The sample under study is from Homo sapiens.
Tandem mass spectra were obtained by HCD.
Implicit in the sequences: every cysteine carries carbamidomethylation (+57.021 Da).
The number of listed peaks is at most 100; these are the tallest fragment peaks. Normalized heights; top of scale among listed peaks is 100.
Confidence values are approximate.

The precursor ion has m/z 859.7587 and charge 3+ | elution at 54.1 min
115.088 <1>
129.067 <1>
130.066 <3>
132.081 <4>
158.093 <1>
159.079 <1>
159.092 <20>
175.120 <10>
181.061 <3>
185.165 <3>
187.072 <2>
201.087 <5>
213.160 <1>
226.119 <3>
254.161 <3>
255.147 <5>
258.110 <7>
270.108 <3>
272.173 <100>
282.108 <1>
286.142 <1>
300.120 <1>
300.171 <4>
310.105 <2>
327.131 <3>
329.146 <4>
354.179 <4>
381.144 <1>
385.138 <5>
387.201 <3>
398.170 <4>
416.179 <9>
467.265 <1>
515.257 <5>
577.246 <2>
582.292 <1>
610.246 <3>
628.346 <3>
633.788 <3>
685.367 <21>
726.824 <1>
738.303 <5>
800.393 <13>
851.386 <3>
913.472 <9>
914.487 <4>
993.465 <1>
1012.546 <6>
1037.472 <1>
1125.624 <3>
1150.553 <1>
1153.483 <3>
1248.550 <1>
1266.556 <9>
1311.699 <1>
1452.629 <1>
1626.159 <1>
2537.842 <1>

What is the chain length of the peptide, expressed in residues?
Its length is 24 residues.

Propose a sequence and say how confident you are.
AGEASPGDDPQQLWLVLDGIQDPR
Chance of being right: 0.99

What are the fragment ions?
y1: 175.12
y2: 272.17
y3: 387.20
y4: 515.26
y5: 628.35
y6: 685.37
y7: 800.39
y8: 913.47
y9: 1012.55
y10: 1125.62
y11: 1311.70
b2: 129.07
b3: 258.11
b4: 329.15
b5: 416.18
b12: 1153.48
b13: 1266.56
b14: 1452.63
y1-NH3: 158.09
y2-H2O: 254.16
y2-NH3: 255.15
b5-H2O: 398.17
b13-H2O: 1248.55
int(LV-CO): 185.17
int(GE): 187.07
int(EA): 201.09
int(LV): 213.16
int(PQ): 226.12
int(PGD): 270.11
int(LDG): 286.14
int(LW): 300.17
int(PQQ): 354.18
int(PGDD): 385.14
int(PQQL): 467.27
int(PGDDPQ): 610.25
immonium W: 159.09

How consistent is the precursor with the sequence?
The deviation from the calculated m/z of 859.7575 is +1.4 ppm.

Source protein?
rRNA methyltransferase 1, mitochondrial (MRM1, Q6IN84), residues 134 to 157.

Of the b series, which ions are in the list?
b2, b3, b4, b5, b12, b13 and b14.